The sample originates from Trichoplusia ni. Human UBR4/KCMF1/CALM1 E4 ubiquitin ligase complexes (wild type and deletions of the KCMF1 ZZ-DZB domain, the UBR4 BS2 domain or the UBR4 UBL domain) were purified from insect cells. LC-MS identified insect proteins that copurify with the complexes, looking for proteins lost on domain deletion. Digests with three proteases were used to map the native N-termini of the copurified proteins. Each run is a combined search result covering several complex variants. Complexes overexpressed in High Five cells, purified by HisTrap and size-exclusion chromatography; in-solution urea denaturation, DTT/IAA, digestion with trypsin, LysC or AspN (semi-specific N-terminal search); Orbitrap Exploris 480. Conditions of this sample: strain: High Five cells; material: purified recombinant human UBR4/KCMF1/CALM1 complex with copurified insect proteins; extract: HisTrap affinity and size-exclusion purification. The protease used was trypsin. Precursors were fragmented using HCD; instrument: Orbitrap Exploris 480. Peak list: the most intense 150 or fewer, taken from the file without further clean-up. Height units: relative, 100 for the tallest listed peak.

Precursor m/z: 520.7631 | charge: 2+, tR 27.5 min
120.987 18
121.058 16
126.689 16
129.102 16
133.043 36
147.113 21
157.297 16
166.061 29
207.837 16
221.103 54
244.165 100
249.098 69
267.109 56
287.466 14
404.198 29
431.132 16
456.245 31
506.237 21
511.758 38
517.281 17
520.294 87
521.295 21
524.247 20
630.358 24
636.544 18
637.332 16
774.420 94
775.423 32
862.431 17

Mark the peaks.
147.11 [y1 +K] | 244.17 [y2 +P] | 404.20 [y3 +C(+57.02)] | 517.28 [y4 +I] | 774.42 [y7 +GSI] | 456.25 [y8^2+ +H] | 267.11 [b2 +EH] | 524.25 [b5 +GSI] | 637.33 [b6 +I] | 129.10 [y1-H2O] | 249.10 [b2-H2O] | 506.24 [b5-H2O] | 511.76 [p-H2O^2+] | 133.04 [imm C(cam)] | 775.42 [y7 M+1]

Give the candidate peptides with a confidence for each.
1. EHGSIIC(+57.02)PK - confident, 99%